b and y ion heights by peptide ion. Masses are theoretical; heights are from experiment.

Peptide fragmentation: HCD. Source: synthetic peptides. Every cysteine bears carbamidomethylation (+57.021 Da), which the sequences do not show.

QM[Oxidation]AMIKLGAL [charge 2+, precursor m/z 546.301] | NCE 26
132.102 48 y1
203.139 21 y2
260.160 8 y3
276.101 14 b2
347.138 3 b3
373.245 18 y4
478.179 6 b4
480.754 20 b9++
482.272 7 y9++
501.340 100 y5
591.263 9 b5
614.424 85 y6
745.464 28 y7
816.501 47 y8
960.501 4 b9
963.537 8 y9

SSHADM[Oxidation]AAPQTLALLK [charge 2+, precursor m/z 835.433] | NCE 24
147.113 8 y1
260.197 17 y2
312.130 30 b3
373.281 13 y3
383.167 32 b4
444.318 14 y4
498.194 23 b5
557.235 5 b11++
557.402 4 y5
613.777 12 b12++
645.230 18 b6
649.296 36 b13++
658.450 5 y6
705.838 21 b14++
716.267 26 b7
748.401 100 y14++
762.380 11 b15++
787.304 67 b8
791.917 5 y15++
883.561 72 y8
954.598 26 y9
1012.415 4 b10
1025.635 16 y10
1113.463 2 b11
1172.671 13 y11
1226.547 7 b12
1287.698 25 y12
1297.584 9 b13
1358.735 22 y13
1410.668 11 b14
1523.752 3 b15

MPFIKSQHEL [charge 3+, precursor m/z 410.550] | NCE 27
132.102 9 y1
229.101 2 b2
261.145 2 y2
307.151 2 y5++
371.198 6 y6++
376.169 2 b3
398.203 6 y3
427.740 6 y7++
485.252 3 b8++
501.274 23 y8++
549.801 100 y9++
613.294 12 y5
741.389 29 y6
854.473 23 y7
1001.541 9 y8

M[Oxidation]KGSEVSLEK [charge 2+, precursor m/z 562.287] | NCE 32
147.113 24 y1
276.138 11 b2
276.155 10 y2
333.159 4 b3
368.171 2 b7++
389.239 8 y3
420.191 2 b4
476.271 19 y4
488.769 13 y9++
549.234 3 b5
575.340 11 y5
648.302 6 b6
704.383 7 y6
735.334 8 b7
791.415 16 y7
848.436 100 y8
976.531 9 y9
977.461 6 b9

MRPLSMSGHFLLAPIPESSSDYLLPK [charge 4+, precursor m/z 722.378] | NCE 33
147.113 7 y1
244.166 54 y2
288.149 4 b2
357.250 9 y3
457.574 1 b12+++
470.334 2 y4
498.286 1 b4
499.239 32 b9++
505.264 1 y9++
513.604 1 b14+++
572.773 72 b10++
585.318 1 b5
618.311 46 y11++
629.315 89 b11++
633.397 6 y5
685.857 79 b12++
716.358 2 b6
721.376 100 b13++
723.380 6 y13++
724.384 1 y20+++
748.424 4 y6
769.902 11 b14++
803.390 1 b7
826.444 13 b15++
835.456 7 y7
860.412 3 b8
922.488 7 y8
997.471 4 b9
1009.520 18 y9
1127.553 2 b21++
1138.563 8 y10
1144.539 2 b10
1235.615 18 y11
1257.623 2 b11
1370.695 2 b25++
1370.707 2 b12
1441.744 4 b13

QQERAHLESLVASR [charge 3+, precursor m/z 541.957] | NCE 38
175.119 31 y1
262.151 7 y2
333.188 29 y3
375.686 23 b6++
432.257 53 y4
496.749 7 b8++
540.265 3 b9++
542.268 6 b4
545.341 28 y5
613.305 11 b5
619.852 10 y11++
632.373 100 y6
684.373 25 y12++
748.402 14 y13++
750.364 34 b6
761.415 81 y7
874.499 28 y8

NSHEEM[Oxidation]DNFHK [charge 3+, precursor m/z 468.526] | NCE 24
147.113 28 y1
202.082 19 b2
273.145 30 y4++
284.172 13 y2
330.659 3 y5++
339.141 8 b3
372.634 7 b6++
404.176 13 y6++
431.240 17 y3
533.219 21 y8++
545.283 19 y4
597.226 27 b5
601.748 100 y9++
629.233 15 b10++
645.264 49 y10++
660.310 28 y5
807.345 4 y6
859.289 9 b7
1120.400 7 b9

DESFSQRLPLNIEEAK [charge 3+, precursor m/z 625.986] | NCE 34
147.113 89 y1
218.150 43 y2
245.077 100 b2
332.109 21 b3
347.193 18 y3
425.688 5 b7++
476.235 20 y4
589.319 12 y5
591.846 5 y10++
655.875 13 y11++
699.391 61 y12++
703.362 17 y6
772.925 30 y13++
816.441 81 y14++
816.446 81 y7
850.369 8 b7
913.499 21 y8

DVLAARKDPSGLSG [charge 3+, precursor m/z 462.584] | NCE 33
163.071 100 y2
215.103 71 b2
276.155 3 y3
328.187 18 b3
333.177 1 y4
399.224 4 b4
435.246 9 b8++
483.772 4 b9++
494.265 2 y10++
517.262 8 y6
527.288 2 b10++
529.783 15 y11++
555.799 7 b11++
586.325 64 y12++
612.341 5 b12++
626.362 2 b6
635.859 1 y13++
655.857 2 b13++
760.384 1 y8
869.484 6 b8
1110.590 1 b11

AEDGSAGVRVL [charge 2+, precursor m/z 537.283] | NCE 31
132.102 15 y1
201.087 42 b2
387.271 9 y3
543.361 51 y5
614.398 36 y6
701.430 26 y7
758.452 22 y8
873.479 100 y9

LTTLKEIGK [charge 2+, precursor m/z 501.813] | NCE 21
147.113 14 y1
204.134 18 y2
215.139 55 b2
317.218 27 y3
394.747 100 y7++
445.271 83 y8++
446.261 12 y4
574.356 28 y5
686.408 20 b6
687.440 31 y6
788.488 100 y7
799.492 15 b7
856.514 19 b8
889.535 18 y8

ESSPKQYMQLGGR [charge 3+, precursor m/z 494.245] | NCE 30
175.119 12 y1
201.627 5 y4++
217.082 5 b2
232.140 5 y2
265.656 1 y5++
289.162 94 y3
331.176 1 y6++
402.246 99 y4
529.262 2 b5
530.305 100 y5
540.785 12 y9++
589.311 24 y10++
632.827 12 y11++
657.320 6 b6
661.345 19 y6
676.343 5 y12++
820.384 17 b7
824.408 13 y7
951.424 4 b8
952.467 17 y8

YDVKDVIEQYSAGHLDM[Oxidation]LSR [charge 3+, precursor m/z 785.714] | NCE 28
175.119 14 y1
262.151 5 y2
279.098 58 b2
378.166 24 b3
444.224 26 y7++
472.735 21 y8++
506.261 5 b4
508.253 21 y9++
522.270 16 y4
545.774 11 b9++
551.769 16 y10++
621.288 28 b5
633.301 25 y11++
637.297 26 y5
697.330 23 y12++
720.356 33 b6
750.381 38 y6
761.851 41 y13++
803.381 25 b14++
818.393 57 y14++
833.440 29 b7
859.923 8 b15++
867.928 37 y15++
887.440 19 y7
917.436 18 b16++
925.441 100 y16++
944.462 45 y8
962.483 18 b8
989.489 42 y17++
1015.499 22 y9
1039.023 19 y18++
1090.542 19 b9
1102.531 28 y10
1253.605 8 b10

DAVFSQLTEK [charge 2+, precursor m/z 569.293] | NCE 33
147.113 16 y1
187.071 70 b2
276.155 5 y2
286.140 32 b3
377.203 22 y3
426.727 5 y7++
433.208 2 b4
476.261 4 y8++
490.287 13 y4
618.346 9 y5
705.378 64 y6
852.446 100 y7
951.515 17 y8